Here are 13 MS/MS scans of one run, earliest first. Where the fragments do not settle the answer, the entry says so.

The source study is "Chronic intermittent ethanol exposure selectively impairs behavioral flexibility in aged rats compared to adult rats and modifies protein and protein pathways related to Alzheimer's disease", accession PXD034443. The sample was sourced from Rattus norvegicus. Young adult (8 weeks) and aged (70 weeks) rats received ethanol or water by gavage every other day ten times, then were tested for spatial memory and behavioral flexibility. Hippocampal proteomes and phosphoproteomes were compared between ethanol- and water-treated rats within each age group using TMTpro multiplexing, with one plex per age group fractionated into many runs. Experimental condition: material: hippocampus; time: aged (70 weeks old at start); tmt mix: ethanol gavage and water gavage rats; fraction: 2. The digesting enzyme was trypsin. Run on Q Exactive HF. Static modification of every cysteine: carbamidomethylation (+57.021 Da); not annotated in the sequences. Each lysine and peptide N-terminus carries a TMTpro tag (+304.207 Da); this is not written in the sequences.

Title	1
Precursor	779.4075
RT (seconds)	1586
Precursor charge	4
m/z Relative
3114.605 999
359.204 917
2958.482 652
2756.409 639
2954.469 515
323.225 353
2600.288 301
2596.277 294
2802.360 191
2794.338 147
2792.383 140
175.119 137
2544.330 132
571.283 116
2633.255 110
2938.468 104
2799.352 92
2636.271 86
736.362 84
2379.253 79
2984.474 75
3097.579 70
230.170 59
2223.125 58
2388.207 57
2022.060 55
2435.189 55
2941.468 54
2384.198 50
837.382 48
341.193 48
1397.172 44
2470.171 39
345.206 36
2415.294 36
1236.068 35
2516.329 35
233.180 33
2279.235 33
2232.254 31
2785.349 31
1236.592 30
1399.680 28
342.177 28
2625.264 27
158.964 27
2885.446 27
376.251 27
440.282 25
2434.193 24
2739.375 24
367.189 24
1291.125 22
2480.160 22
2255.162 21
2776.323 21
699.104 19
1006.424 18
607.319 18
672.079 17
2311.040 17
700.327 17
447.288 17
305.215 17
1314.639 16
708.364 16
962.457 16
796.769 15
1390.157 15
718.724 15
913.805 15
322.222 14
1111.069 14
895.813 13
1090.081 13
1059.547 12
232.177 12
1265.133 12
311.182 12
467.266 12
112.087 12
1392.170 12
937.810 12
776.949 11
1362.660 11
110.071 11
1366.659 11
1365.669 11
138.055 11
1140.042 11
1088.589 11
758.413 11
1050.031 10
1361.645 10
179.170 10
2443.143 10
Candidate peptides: none found

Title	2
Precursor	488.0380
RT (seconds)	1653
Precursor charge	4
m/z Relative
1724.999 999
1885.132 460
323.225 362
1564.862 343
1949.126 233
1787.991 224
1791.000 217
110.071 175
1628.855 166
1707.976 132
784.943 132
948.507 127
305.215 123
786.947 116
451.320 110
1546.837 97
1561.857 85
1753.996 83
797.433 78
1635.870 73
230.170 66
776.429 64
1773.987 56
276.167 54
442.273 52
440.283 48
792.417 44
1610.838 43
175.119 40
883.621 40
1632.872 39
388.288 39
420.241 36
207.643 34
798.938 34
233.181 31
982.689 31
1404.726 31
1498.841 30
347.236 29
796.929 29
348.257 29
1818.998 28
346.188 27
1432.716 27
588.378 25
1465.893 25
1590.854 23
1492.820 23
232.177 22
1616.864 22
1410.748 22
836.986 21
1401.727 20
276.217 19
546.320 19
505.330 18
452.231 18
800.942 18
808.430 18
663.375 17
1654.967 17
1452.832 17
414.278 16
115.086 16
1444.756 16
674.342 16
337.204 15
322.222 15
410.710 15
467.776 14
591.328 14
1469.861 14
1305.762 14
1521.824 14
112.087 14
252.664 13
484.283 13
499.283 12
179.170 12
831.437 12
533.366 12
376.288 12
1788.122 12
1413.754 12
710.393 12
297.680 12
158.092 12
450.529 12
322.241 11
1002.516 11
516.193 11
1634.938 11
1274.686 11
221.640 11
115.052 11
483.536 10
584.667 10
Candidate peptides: {"DRDEM(+15.99)VKK": "90%"}
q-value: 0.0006
Peak assignments: 1949.126 is precursor, 305.215 is whole tag, 451.320 is y1, 883.621 is y2, 420.241 is b1, 982.689 is y3, 346.188 is b3 2+, 1465.893 is y7-CH4SO, 663.375 is a3, 674.342 is b3-NH3, 410.710 is b4 2+, 112.087 is immonium R-NH3, 1002.516 is b6-CH4SO, 483.536 is precursor-H2O 4+

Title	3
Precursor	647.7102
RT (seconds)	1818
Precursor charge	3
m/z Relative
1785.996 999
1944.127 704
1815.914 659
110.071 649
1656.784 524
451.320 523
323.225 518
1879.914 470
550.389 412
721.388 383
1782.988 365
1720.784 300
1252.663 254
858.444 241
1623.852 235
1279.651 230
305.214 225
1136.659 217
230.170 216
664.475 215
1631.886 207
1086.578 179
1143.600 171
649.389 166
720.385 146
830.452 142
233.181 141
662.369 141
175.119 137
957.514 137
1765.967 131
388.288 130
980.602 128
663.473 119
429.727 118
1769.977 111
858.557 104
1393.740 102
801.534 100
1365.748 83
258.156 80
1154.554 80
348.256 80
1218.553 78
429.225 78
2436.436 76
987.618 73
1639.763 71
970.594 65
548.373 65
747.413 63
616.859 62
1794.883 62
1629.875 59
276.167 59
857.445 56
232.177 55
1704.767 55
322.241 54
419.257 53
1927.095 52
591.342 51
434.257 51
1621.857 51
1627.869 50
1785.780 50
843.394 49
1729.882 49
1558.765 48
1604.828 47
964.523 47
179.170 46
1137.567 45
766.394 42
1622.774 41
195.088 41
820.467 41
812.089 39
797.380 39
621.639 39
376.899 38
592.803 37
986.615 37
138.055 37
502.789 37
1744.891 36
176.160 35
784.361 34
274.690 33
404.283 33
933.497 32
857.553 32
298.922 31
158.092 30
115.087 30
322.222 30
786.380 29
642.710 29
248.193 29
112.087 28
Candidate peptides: {"NATEHVQGHLVK": "99%"}
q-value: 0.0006
Peak assignments: 110.071 is immonium H, 451.320 is y1, 550.389 is y2, 305.214 is whole tag, 720.385 is b4, 663.473 is y3, 429.225 is b5 2+, 857.445 is b5, 419.257 is b1, 591.342 is b3, 857.553 is y5

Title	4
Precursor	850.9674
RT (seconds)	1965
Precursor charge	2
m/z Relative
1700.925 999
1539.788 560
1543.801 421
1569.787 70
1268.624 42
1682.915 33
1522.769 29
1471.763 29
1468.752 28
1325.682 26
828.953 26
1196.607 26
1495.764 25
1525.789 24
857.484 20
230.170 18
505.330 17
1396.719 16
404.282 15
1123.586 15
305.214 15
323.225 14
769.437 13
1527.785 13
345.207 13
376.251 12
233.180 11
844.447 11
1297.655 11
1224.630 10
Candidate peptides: {"VTPQSDGSSSK": "90%"}
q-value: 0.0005
Peak assignments: 1700.925 is precursor, 1196.607 is y9, 505.330 is b2, 404.282 is b1, 305.214 is whole tag, 769.437 is y5, 1297.655 is y10

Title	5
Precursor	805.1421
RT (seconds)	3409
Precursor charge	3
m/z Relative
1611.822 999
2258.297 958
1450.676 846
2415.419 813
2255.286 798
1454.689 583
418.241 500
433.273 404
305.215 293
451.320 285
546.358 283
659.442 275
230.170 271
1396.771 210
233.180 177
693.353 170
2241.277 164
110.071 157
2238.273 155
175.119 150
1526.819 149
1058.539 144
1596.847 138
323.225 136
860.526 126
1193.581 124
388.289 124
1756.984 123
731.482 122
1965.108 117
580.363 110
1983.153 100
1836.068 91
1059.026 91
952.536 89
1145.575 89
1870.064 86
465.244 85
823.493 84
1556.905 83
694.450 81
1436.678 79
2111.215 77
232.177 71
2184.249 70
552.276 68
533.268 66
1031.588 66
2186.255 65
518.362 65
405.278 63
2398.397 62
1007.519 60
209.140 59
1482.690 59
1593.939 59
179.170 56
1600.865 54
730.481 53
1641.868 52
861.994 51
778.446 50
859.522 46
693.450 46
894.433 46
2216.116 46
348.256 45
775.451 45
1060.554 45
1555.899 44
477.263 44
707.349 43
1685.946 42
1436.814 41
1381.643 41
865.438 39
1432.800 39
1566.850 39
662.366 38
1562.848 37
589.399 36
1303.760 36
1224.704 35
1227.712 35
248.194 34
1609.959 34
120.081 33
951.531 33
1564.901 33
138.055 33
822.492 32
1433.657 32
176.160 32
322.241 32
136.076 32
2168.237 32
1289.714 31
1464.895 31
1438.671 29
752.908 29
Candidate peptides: {"QLLAEGNKEELEK": "90%"}
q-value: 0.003
Peak assignments: 433.273 is b1, 305.215 is whole tag, 451.320 is y1, 546.358 is b2, 659.442 is b3, 580.363 is y2, 518.362 is a2, 405.278 is a1, 730.481 is b4, 859.522 is b5, 693.450 is y3, 951.531 is y5, 822.492 is y4

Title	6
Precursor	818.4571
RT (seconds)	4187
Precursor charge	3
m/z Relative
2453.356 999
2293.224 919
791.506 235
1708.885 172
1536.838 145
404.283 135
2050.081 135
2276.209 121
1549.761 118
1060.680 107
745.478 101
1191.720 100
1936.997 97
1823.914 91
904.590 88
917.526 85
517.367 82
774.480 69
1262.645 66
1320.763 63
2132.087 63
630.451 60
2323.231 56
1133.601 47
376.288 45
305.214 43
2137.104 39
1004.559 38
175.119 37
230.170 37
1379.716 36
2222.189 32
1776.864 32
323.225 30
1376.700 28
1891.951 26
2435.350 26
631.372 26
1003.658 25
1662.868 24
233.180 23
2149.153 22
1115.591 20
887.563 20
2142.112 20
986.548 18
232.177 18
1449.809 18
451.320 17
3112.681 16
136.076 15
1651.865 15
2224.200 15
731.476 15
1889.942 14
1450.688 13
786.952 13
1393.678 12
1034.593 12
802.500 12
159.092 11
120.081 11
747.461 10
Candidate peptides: {"VILDGDSEEMGVIPSKR": "99%"}
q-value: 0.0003
Peak assignments: 2453.356 is precursor, 791.506 is y4, 1708.885 is y13, 1536.838 is y11, 404.283 is b1, 2050.081 is y16, 1549.761 is b12, 1060.680 is y7, 745.478 is b4, 1191.720 is y8, 1936.997 is y15, 1823.914 is y14, 904.590 is y5, 917.526 is b6, 517.367 is b2, 774.480 is y4-NH3, 1262.645 is b9, 1320.763 is y9, 630.451 is b3, 1133.601 is b8, 376.288 is a1, 305.214 is whole tag, 1004.559 is b7, 175.119 is y1, 1003.658 is y6, 1662.868 is b13, 1115.591 is b8-H2O, 887.563 is y5-NH3, 986.548 is b7-H2O, 1449.809 is y10, 1651.865 is y12, 1393.678 is b10, 802.500 is b5

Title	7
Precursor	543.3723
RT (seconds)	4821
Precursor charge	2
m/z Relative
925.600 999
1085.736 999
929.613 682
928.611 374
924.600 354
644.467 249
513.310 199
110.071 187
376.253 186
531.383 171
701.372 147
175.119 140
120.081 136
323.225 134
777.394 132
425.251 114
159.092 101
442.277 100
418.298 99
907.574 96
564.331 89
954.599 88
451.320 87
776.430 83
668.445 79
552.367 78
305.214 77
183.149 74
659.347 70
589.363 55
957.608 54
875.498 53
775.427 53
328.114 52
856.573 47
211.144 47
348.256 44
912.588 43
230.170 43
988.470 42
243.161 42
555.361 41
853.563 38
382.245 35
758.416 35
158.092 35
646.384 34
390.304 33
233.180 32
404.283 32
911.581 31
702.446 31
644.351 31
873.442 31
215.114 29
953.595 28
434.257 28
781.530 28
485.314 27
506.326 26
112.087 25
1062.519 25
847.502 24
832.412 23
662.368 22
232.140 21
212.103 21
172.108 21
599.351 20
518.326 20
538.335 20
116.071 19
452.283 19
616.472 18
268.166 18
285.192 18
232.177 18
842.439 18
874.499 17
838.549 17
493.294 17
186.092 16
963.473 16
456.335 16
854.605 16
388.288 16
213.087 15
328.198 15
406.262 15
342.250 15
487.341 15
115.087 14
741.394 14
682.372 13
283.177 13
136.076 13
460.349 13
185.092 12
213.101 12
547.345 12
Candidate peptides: {"LLLPLGR": "55%", "something unlisted": "45%"}
Peak assignments: 1085.736 is precursor, 644.467 is b3, 531.383 is b2, 175.119 is y1, 425.251 is y4-NH3, 442.277 is y4, 418.298 is b1, 668.445 is y6, 305.214 is whole tag, 555.361 is y5, 158.092 is y1-NH3, 390.304 is a1, 215.114 is y2-NH3, 112.087 is immonium R-NH3, 232.140 is y2, 538.335 is y5-NH3, 616.472 is a3, 854.605 is b5, 328.198 is y3-NH3

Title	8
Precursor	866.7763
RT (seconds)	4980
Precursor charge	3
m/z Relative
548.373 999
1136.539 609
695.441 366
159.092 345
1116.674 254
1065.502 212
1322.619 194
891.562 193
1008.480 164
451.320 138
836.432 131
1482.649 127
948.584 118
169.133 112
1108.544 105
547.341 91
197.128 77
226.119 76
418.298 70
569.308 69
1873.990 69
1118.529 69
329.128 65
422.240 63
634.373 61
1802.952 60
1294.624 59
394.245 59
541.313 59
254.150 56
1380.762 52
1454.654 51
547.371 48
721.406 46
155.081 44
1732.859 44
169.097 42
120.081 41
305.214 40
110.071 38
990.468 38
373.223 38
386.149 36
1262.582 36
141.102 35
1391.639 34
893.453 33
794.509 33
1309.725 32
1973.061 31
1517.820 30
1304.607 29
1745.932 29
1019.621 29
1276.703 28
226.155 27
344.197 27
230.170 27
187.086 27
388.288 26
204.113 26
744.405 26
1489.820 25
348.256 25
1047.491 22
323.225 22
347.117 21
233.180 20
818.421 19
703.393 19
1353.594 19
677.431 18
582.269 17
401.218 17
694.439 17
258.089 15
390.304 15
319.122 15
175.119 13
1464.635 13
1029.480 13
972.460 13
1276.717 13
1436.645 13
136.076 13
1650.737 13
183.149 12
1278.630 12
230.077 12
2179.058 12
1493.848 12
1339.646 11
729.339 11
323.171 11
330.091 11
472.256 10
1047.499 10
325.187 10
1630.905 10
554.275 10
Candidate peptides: {"LESSDGDGAWCPAGPVFPK": "99%"}
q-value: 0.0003
Peak assignments: 548.373 is y2, 1136.539 is b9, 695.441 is y3, 159.092 is immonium W, 1116.674 is y8, 1065.502 is b8, 1322.619 is b10, 891.562 is y5, 1008.480 is b7, 451.320 is y1, 836.432 is b5, 1482.649 is b11, 948.584 is y6, 169.133 is PV-CO internal, 1108.544 is a9, 547.341 is b2, 197.128 is PV internal, 226.119 is PAG internal, 418.298 is b1, 569.308 is PAGPVF internal, 1118.529 is b9-H2O, 329.128 is CPA internal, 422.240 is PAGPV internal, 634.373 is b3, 1294.624 is a10, 254.150 is GPV internal, 1454.654 is a11, 721.406 is b4, 155.081 is GP internal, 169.097 is PA internal, 120.081 is immonium F, 305.214 is whole tag, 990.468 is b7-H2O, 386.149 is CPAG internal, 141.102 is PA-CO internal, 893.453 is b6, 794.509 is y4, 1304.607 is b10-H2O, 1019.621 is y7, 1276.703 is y9, 344.197 is PVF internal, 1047.491 is b8-H2O, 347.117 is WC internal, 818.421 is b5-H2O, 703.393 is b4-H2O, 677.431 is y3-H2O, 401.218 is GPVF internal, 258.089 is CP internal, 390.304 is a1, 319.122 is WC-CO internal, 1464.635 is b11-H2O, 1650.737 is b13, 230.077 is GDG internal, 323.171 is PAGP internal, 325.187 is AGPV internal

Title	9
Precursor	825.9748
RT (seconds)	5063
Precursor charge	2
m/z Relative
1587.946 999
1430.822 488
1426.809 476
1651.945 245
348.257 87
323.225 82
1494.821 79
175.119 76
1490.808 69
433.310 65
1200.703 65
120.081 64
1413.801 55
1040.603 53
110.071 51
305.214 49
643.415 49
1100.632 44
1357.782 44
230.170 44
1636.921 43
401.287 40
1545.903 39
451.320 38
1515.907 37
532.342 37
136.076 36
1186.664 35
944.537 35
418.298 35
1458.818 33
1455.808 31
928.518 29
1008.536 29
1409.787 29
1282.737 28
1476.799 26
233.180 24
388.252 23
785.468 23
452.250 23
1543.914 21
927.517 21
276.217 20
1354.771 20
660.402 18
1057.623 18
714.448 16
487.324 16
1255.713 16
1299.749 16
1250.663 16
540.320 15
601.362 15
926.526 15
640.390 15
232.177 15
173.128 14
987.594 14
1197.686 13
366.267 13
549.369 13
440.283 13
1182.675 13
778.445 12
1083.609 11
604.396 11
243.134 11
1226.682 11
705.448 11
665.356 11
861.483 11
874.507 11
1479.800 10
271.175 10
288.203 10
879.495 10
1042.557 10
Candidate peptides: {"M(+15.99)VNLTELELIR": "90%"}
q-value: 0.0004
Peak assignments: 175.119 is y1, 305.214 is whole tag, 643.415 is y5, 1100.632 is y9, 401.287 is y3, 1186.664 is b8-CH4SO, 944.537 is b6-CH4SO, 1458.818 is b10-H2O, 1008.536 is b6, 452.250 is b1, 1057.623 is b7-CH4SO, 714.448 is b4-CH4SO, 487.324 is b2-CH4SO, 1299.749 is b9-CH4SO, 1250.663 is b8, 601.362 is b3-CH4SO, 1182.675 is y10-NH3, 778.445 is b4, 1083.609 is y9-NH3, 665.356 is b3, 861.483 is b5-H2O, 271.175 is y2-NH3, 288.203 is y2, 879.495 is b5

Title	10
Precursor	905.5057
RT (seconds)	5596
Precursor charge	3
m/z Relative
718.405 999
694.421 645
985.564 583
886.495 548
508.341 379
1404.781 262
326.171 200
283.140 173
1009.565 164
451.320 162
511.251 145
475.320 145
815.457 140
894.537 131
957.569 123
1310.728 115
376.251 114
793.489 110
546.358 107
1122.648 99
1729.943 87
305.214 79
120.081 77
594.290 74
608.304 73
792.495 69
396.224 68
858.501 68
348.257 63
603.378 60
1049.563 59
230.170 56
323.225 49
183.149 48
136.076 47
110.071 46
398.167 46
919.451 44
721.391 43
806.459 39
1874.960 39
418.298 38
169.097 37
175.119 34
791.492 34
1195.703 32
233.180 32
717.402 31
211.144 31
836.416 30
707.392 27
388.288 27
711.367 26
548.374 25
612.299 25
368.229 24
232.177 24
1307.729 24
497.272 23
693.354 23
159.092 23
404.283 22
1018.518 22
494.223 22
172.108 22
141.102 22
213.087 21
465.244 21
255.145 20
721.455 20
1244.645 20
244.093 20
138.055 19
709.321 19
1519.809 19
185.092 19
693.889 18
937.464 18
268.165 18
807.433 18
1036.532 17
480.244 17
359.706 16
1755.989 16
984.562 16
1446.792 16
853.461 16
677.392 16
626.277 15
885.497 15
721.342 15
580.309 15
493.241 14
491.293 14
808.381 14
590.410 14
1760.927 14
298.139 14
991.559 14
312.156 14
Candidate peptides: {"AVAGDPAVPLDPGQLDTVWGK": "99%"}
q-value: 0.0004
Peak assignments: 718.405 is b5, 694.421 is y3, 985.564 is b8, 886.495 is b7, 508.341 is y2, 1404.781 is y10, 326.171 is PLD internal, 283.140 is PGQ internal, 1009.565 is y6, 451.320 is y1, 511.251 is PGQLD internal, 475.320 is b2, 815.457 is b6, 894.537 is y5, 957.569 is a8, 1310.728 is b11, 376.251 is b1, 793.489 is y4, 546.358 is b3, 1122.648 is y7, 1729.943 is y13, 305.214 is whole tag, 608.304 is PLDPGQ internal, 396.224 is PGQL internal, 858.501 is a7, 348.257 is a1, 603.378 is b4, 183.149 is PL-CO internal, 398.167 is DPGQ internal, 169.097 is PA internal, 1195.703 is b10, 211.144 is PL internal, 612.299 is PGQLDT internal, 1307.729 is y9, 159.092 is immonium W, 141.102 is PA-CO internal, 213.087 is DP internal, 244.093 is AGD internal, 1519.809 is y11, 185.092 is DP-CO internal, 693.889 is y10-H2O 2+, 268.165 is PAV internal, 480.244 is PLDPG internal, 1446.792 is b13-H2O, 677.392 is y3-NH3, 991.559 is y6-H2O

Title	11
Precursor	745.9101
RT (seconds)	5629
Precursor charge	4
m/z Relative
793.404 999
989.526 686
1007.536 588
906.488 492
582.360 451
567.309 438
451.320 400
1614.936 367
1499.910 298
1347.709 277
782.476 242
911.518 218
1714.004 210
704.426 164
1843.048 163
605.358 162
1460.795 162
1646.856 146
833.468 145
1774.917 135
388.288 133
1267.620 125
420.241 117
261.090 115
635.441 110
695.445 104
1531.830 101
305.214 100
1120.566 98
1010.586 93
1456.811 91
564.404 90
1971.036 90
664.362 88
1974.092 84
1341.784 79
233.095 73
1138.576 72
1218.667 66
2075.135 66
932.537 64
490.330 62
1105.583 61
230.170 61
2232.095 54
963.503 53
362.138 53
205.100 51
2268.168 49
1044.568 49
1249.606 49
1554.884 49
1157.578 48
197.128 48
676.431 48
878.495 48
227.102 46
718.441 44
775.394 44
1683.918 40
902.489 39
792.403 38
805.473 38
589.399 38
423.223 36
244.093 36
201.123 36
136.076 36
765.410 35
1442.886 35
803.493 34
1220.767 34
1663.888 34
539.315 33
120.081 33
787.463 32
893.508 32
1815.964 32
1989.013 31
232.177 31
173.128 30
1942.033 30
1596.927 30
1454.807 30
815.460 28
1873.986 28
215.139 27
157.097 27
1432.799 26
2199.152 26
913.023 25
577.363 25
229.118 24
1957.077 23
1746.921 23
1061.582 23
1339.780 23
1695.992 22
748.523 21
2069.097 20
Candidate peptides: {"DFPELTMEVDGKVESIMK": "99%"}
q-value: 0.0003
Peak assignments: 793.404 is b4, 989.526 is b6-H2O, 1007.536 is b6, 906.488 is b5, 582.360 is y2, 567.309 is b2, 451.320 is y1, 1614.936 is y9, 1499.910 is y8, 782.476 is y4, 911.518 is y5, 1714.004 is y10, 704.426 is VDGK internal, 1843.048 is y11, 605.358 is DGK internal, 1267.620 is b8, 420.241 is b1, 261.090 is ME internal, 695.445 is y3, 305.214 is whole tag, 1120.566 is b7-H2O, 1010.586 is y6, 1971.036 is b12, 664.362 is b3, 1974.092 is y12, 233.095 is TM internal, 1138.576 is b7, 2075.135 is y13, 490.330 is GK internal, 362.138 is TME internal, 205.100 is TM-CO internal, 2268.168 is b15-H2O, 1249.606 is b8-H2O, 197.128 is LT-H2O internal, 878.495 is a5, 227.102 is PE internal, 718.441 is GKVE internal, 775.394 is b4-H2O, 589.399 is GKV internal, 201.123 is SI internal, 765.410 is a4, 1442.886 is y7, 539.315 is a2, 120.081 is immonium F, 893.508 is y5-H2O, 173.128 is SI-CO internal, 1596.927 is y9-H2O, 215.139 is LT internal, 2199.152 is b14, 913.023 is y11-H2O 2+, 229.118 is EV internal, 1957.077 is y12-NH3, 1695.992 is y10-H2O

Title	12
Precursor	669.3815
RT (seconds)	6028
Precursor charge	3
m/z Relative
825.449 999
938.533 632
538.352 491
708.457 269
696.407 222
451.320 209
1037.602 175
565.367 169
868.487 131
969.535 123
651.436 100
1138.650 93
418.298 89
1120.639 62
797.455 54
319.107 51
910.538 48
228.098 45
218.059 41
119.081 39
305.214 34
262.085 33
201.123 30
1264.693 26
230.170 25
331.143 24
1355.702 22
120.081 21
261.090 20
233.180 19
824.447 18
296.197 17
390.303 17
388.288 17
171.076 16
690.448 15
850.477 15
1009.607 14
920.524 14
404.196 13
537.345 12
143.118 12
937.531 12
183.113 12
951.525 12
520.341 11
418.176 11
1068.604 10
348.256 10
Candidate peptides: {"LFMELVTCGLSK": "99%"}
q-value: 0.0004
Peak assignments: 825.449 is b4, 938.533 is b5, 538.352 is y2, 708.457 is y4, 696.407 is b3, 451.320 is y1, 1037.602 is b6, 565.367 is b2, 868.487 is y5, 969.535 is y6, 651.436 is y3, 1138.650 is b7, 418.298 is b1, 1120.639 is b7-H2O, 797.455 is a4, 319.107 is TCG internal, 910.538 is a5, 218.059 is CG internal, 305.214 is whole tag, 262.085 is TC internal, 201.123 is VT internal, 331.143 is CGL internal, 1355.702 is b9, 120.081 is immonium F, 261.090 is ME internal, 390.303 is a1, 690.448 is y4-H2O, 850.477 is y5-H2O, 1009.607 is a6, 920.524 is b5-H2O, 183.113 is VT-H2O internal, 951.525 is y6-H2O, 520.341 is y2-H2O, 418.176 is VTCG internal, 1068.604 is y7

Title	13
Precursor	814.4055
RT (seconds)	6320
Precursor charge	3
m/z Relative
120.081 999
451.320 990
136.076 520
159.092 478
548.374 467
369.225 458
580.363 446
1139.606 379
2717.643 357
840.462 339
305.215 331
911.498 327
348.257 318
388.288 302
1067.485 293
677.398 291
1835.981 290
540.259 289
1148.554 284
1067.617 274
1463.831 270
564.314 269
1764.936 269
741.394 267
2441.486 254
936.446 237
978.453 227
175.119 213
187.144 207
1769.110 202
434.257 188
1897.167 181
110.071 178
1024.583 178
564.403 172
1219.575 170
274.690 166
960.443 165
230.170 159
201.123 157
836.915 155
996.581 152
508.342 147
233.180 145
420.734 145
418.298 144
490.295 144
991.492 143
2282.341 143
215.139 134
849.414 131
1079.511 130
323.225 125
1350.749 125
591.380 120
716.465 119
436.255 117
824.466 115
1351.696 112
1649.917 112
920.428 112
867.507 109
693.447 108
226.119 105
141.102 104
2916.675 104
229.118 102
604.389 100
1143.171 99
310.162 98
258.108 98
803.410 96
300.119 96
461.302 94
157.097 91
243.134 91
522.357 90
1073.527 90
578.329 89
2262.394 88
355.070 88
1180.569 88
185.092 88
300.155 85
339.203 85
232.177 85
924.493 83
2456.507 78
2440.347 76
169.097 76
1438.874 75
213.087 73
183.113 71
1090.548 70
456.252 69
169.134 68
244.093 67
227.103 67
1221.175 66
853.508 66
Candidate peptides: {"EPGCETIGLLMSSMDDLIR": "90%"}
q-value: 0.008
Peak assignments: 305.215 is whole tag, 1067.485 is y9, 1148.554 is b8, 936.446 is y8, 978.453 is b6, 175.119 is y1, 434.257 is b1, 960.443 is b6-H2O, 849.414 is y7, 1073.527 is b7-H2O, 1180.569 is y10